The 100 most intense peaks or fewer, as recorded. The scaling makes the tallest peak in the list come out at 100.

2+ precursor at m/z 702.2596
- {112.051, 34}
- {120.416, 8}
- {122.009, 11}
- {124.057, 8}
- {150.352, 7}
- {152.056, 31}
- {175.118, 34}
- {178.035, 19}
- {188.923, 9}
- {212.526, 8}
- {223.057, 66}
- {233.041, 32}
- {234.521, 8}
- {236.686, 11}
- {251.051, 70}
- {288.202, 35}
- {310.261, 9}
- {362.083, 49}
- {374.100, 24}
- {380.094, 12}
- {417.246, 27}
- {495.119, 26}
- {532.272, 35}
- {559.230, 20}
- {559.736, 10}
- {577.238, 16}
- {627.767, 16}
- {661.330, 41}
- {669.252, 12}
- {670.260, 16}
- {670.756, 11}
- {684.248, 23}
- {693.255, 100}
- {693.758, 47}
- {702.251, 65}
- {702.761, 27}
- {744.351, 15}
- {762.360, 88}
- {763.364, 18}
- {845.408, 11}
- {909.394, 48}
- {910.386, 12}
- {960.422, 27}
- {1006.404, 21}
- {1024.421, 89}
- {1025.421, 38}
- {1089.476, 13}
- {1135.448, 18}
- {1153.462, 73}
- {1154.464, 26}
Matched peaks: 693.255 [parent-18^2] | 1024.421 [y8] | 762.360 [y6] | 1153.462 [y9] | 251.051 [b2] | 223.057 [a2] | 362.083 [b3-18] | 909.394 [y7] | 693.758 [parent-18^2 isotope] | 1025.421 [y8 isotope] | 532.272 [y4] | 288.202 [y2] | 175.118 [y1] | 233.041 [b2-18] | 417.246 [y3] | 960.422 [y8-64] | 495.119 [b4] | 1154.464 [y9 isotope] | 1006.404 [y8-18] | 1135.448 [y9-18] | 763.364 [y6 isotope] | 577.238 [y9^2] | 670.260 [parent-64^2] | 744.351 [y6-18] | 380.094 [b3] | 670.756 [parent-64^2 isotope] | 122.009 [a1]
Ranked matches: {"C(mmts)TEDM(ox)TEDELR": "confident"}
Elemental formula: C52H86N14O25S3
Calculated mass: 1402.5051 Da
Bond coverage: 8 of 10
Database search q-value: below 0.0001

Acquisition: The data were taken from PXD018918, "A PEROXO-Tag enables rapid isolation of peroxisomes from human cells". The sample is from Homo sapiens. Conditions of this sample: strain: HEK293T; material: whole-cell lysate; extract: none (whole-cell digest); pool: Control-PEROXO and HA-PEROXO cells combined, high pH fractionated. Enzymatic digestion was performed using trypsin. MS instrument: Q Exactive HF-X.